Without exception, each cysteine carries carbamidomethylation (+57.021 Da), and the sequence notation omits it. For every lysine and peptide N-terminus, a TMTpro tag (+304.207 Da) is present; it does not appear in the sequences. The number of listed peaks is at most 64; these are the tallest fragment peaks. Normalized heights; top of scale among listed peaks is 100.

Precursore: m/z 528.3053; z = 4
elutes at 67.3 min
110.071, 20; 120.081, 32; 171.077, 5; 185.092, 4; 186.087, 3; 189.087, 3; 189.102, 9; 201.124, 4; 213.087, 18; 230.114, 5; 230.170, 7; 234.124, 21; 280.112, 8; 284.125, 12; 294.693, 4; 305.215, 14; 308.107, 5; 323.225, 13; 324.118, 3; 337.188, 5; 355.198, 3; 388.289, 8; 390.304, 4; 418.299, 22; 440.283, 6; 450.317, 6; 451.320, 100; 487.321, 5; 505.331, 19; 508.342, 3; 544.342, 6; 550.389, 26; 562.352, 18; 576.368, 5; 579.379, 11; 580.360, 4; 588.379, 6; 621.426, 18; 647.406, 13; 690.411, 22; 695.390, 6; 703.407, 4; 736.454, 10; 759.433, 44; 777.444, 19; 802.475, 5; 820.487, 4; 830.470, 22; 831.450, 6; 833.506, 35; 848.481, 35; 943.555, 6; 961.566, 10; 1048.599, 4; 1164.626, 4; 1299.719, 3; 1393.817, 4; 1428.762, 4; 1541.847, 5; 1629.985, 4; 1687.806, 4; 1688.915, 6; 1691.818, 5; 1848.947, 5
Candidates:
* LSGQSAISTQPDAVK, 0.99
Modifications: only the fixed ones; Monoisotopic mass: 2109.1927 Da; Error: -0.3 ppm; Explained intensity: 67%; Cleavages seen: 13 of 14; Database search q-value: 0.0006; Protein match: Microtubule-actin cross-linking factor 1 (Macf1, D3ZHV2); Taxon: Rattus norvegicus; Measured neutral mass: 2109.192 Da
Fragment matches: 451.320: y1; 759.433: b5-H2O; 833.506: y5; 848.481: b6; 550.389: y2; 690.411: b4; 418.299: b1; 830.470: b6-H2O; 777.444: b5; 505.331: b2; 213.087: int PD; 562.352: b3; 621.426: y3; 305.215: intact tag; 284.125: int PDA; 961.566: b7; 736.454: y4; 544.342: b3-H2O; 943.555: b7-H2O; 831.450: b6-NH3; 487.321: b2-H2O; 171.077: int ST-H2O; 230.114: int TQ; 185.092: int PD-CO; 201.124: int IS; 1048.599: b8; 820.487: a6; 390.304: a1; 186.087: int GQ; 189.087: int ST

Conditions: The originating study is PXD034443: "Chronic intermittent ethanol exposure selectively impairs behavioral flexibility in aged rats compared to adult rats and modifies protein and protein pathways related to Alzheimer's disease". The specimen is from Rattus norvegicus. Sample details: material: hippocampus; time: young adult (8 weeks old at start); tmt mix: ethanol gavage and water gavage rats; fraction: 4. Enzymatic digestion was performed using trypsin. These spectra were measured on Q Exactive HF.